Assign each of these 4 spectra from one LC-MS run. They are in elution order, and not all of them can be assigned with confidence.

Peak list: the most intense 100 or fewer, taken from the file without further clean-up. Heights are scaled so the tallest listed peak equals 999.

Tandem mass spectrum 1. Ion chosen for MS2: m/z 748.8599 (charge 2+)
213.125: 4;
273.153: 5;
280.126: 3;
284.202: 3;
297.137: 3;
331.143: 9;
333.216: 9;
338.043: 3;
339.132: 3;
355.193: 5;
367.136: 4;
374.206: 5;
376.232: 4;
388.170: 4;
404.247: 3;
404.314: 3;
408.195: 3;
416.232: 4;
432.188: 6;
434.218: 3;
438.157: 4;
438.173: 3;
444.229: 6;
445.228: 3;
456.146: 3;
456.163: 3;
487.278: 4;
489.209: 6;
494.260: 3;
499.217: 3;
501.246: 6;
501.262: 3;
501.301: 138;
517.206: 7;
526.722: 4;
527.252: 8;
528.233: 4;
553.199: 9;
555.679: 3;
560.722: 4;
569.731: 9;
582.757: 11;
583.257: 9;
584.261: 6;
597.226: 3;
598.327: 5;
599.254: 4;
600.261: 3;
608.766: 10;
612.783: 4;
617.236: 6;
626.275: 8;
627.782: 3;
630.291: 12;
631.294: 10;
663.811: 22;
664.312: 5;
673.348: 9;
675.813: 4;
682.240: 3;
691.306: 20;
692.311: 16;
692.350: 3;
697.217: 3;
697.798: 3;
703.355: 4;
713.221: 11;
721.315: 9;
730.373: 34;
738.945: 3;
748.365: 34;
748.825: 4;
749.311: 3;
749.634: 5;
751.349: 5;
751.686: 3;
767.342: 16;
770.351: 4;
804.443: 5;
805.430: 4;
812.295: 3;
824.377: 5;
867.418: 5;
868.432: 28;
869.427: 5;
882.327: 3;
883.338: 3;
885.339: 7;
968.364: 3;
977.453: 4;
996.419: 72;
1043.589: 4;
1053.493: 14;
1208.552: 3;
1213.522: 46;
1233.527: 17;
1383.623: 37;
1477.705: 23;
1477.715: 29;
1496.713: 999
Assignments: 333.216 -> y3, 404.247 -> y4, 501.301 -> y5, 673.348 -> y7, 730.373 -> y8, 434.218 -> y9++, 1053.493 -> y11, 527.252 -> y11++, 1213.522 -> y12, 663.811 -> y13++, 1383.623 -> y14, 444.229 -> b4, 501.246 -> b5, 630.291 -> b6, 767.342 -> b7, 824.377 -> b8, 996.419 -> b10, 582.757 -> b12++, 626.275 -> b13++, 675.813 -> b14++, 1233.527 -> b13-H2O, 416.232 -> a4, 1496.713 -> prec, 331.143 -> int(GIC(+57.02)), 367.136 -> int(HGGD), 445.228 -> b4 13C, 583.257 -> b12++ 13C, 631.294 -> b6 13C, 664.312 -> y13++ 13C
Potential peptides:
1. LGIC(+57.02)GEHGGDPASVK (confidence 99%)
PTMs: carbamidomethylation on C4
Formula: C62H101N19O22S
Calculated mass: 1495.7089 Da
Backbone bonds with an ion: 13 of 14
Species: Akkermansia muciniphila

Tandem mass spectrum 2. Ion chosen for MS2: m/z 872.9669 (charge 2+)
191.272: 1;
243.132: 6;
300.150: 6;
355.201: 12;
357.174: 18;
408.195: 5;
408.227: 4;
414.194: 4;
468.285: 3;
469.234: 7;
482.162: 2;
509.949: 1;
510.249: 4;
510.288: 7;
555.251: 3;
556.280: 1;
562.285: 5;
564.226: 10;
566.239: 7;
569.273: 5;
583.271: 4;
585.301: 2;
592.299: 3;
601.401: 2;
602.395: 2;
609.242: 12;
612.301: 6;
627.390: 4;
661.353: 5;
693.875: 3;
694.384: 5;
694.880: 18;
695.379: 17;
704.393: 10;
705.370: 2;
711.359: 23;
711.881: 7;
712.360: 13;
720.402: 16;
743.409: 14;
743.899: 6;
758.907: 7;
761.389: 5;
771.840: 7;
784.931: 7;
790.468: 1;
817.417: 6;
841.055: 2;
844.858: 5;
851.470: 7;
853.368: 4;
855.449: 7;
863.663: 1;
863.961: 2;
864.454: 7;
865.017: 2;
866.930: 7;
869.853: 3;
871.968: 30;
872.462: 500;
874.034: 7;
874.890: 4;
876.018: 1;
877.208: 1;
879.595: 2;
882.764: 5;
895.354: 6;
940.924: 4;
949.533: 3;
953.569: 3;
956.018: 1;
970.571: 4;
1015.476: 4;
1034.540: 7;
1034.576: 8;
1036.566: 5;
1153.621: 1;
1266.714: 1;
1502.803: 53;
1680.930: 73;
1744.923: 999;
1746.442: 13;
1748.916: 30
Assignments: 1034.576 -> y10, 694.880 -> y13++, 1502.803 -> y14, 243.132 -> b2, 357.174 -> b3, 583.271 -> b5, 711.359 -> b6, 1153.621 -> b10, 1266.714 -> b11, 970.571 -> y10-CH4SO, 566.239 -> b5-NH3, 469.234 -> b8-H2O++, 1036.566 -> b9-H2O, 863.961 -> prec-H2O++, 864.454 -> prec-NH3++, 1744.923 -> prec, 695.379 -> y13++ 13C, 712.360 -> b6 13C
Potential peptides:
1. LENPEKPFVVIM(+15.99)GGAK (confidence 60%)

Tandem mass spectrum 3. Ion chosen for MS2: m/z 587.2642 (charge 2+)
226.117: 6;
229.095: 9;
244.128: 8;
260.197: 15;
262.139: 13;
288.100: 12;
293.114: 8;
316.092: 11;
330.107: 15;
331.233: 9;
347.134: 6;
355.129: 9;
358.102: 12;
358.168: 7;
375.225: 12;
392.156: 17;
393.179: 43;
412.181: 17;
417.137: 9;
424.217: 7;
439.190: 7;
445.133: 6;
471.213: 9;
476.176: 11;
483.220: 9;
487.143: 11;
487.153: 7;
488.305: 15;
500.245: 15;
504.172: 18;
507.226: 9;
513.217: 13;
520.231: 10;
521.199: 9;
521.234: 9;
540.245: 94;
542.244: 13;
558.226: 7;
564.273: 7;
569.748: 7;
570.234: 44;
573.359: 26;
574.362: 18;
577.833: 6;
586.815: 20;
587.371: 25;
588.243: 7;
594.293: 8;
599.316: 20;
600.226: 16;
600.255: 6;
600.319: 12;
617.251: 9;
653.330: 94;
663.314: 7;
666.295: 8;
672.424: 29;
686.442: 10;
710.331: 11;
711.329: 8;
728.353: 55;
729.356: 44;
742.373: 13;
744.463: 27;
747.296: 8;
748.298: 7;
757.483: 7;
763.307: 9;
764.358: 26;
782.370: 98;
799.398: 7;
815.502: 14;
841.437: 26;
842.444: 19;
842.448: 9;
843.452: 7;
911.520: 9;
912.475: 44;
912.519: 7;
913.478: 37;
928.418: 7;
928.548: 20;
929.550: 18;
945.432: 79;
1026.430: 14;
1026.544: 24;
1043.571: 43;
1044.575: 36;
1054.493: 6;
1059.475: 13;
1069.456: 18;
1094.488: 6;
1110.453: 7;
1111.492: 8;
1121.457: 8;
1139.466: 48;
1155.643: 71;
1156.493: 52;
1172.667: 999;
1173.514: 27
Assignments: 262.139 -> y2, 393.179 -> y3, 540.245 -> y4, 653.330 -> y5, 782.370 -> y6, 945.432 -> y7, 1059.475 -> y8, 229.095 -> b2, 392.156 -> b3, 521.199 -> b4, 244.128 -> y2-H2O, 764.358 -> y6-H2O, 504.172 -> b4-NH3, 617.251 -> b5-NH3, 1173.514 -> prec, 507.226 -> int(LFMD)
Potential peptides:
1. NNYELFMDK (confidence 99%)
PTMs: none
Formula: C52H76N12O17S
Calculated mass: 1172.5172 Da
Backbone bonds with an ion: 7 of 8
Species: Akkermansia muciniphila

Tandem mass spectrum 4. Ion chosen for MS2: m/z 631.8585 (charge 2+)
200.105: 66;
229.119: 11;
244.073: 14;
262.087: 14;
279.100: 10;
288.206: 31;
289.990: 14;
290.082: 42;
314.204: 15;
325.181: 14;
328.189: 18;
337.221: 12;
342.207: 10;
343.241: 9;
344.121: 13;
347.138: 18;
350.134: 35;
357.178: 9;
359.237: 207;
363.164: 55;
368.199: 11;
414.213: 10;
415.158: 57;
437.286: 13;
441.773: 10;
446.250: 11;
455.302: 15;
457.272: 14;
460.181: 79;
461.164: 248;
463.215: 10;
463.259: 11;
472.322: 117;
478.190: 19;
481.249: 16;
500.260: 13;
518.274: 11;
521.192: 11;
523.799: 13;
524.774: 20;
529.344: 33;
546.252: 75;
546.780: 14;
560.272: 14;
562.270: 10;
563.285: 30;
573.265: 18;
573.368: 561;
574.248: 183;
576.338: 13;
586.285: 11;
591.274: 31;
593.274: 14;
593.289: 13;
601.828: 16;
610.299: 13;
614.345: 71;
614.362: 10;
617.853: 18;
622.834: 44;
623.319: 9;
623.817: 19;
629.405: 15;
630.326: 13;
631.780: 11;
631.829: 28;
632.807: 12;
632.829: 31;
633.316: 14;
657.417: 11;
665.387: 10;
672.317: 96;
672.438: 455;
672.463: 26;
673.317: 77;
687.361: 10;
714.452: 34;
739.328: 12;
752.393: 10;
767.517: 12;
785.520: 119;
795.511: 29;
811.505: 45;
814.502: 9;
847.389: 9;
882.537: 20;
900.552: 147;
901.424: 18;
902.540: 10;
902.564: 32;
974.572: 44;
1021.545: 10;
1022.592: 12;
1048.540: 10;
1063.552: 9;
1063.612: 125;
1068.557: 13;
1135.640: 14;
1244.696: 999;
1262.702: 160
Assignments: 359.237 -> y3, 472.322 -> y4, 573.368 -> y5, 672.438 -> y6, 785.520 -> y7, 900.552 -> y8, 1063.612 -> y9, 200.105 -> b2, 363.164 -> b3, 478.190 -> b4, 591.274 -> b5, 767.517 -> y7-H2O, 882.537 -> y8-H2O, 441.773 -> y8-H2O++, 523.799 -> y9-NH3++, 460.181 -> b4-H2O, 461.164 -> b4-NH3, 573.265 -> b5-H2O, 574.248 -> b5-NH3, 1262.702 -> prec, 229.119 -> int(DL), 314.204 -> int(LVT), 350.134 -> int(AYD), 463.215 -> int(AYDL)
Potential peptides:
1. QAYDLVTLALR (confidence 99%)
PTMs: none
Formula: C57H95N15O17
Calculated mass: 1261.7030 Da
Backbone bonds with an ion: 7 of 10
Species: Akkermansia muciniphila

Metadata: This sample is of Akkermansia muciniphila ATCC BAA-835 origin. The study asks how glycans shape growth and protein expression of Akkermansia muciniphila, Bifidobacterium breve and Bifidobacterium longum in monoculture and pairwise co-culture. Cultures were grown anaerobically for 24 h in BHI base medium alone or with glucose + N-acetylglucosamine, mucin or arabinoxylan, with three biological replicates each, and analysed by label-free proteomics. The proteins underwent trypsin digestion. Acquisition was done on timsTOF Pro.